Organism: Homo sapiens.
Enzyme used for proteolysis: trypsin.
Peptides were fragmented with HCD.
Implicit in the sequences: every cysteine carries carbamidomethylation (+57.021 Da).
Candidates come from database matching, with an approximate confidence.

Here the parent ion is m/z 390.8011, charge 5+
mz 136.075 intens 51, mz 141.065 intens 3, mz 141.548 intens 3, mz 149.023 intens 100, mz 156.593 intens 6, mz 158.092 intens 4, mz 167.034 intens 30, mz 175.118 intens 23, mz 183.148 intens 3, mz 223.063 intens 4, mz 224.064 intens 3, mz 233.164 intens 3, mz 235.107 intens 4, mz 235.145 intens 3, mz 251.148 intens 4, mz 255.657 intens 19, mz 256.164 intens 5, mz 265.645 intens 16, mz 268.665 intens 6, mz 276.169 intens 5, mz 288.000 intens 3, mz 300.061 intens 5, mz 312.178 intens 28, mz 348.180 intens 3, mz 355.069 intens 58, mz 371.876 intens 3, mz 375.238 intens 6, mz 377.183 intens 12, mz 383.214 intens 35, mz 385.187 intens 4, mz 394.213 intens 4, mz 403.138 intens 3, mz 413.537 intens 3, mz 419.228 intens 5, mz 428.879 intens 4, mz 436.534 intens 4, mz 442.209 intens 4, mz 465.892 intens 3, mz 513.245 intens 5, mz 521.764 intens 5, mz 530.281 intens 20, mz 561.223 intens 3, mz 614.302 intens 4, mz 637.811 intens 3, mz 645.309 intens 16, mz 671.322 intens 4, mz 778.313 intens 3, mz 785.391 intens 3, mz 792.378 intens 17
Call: FKVYANGQHLFDFAHR
Match probability: 99%
Modifications: none | Calculated mass: 1948.9696 Da | Precursor error: -0.3 ppm | Intensity explained: 45% | Species: Homo sapiens | Observed mass: 1948.969 Da | Residues the ladder does not order: F1-K2, Y4-A5, G7-Q8, H9-L10
Fragment annotation:
| m/z | ion |
|---|---|
| 136.075 | Y immonium |
| 156.593 | y2++ |
| 158.092 | y1-NH3 |
| 175.118 | y1 |
| 235.107 | internal YA |
| 251.148 | internal HL |
| 265.645 | y4++ |
| 276.169 | b2 |
| 312.178 | y2 |
| 348.180 | y8+++ |
| 375.238 | b3 |
| 383.214 | y3 |
| 513.245 | y8-NH3++ |
| 521.764 | y8++ |
| 530.281 | y4 |
| 614.302 | y10++ |
| 645.309 | y5 |
| 671.322 | y11++ |
| 792.378 | y6 |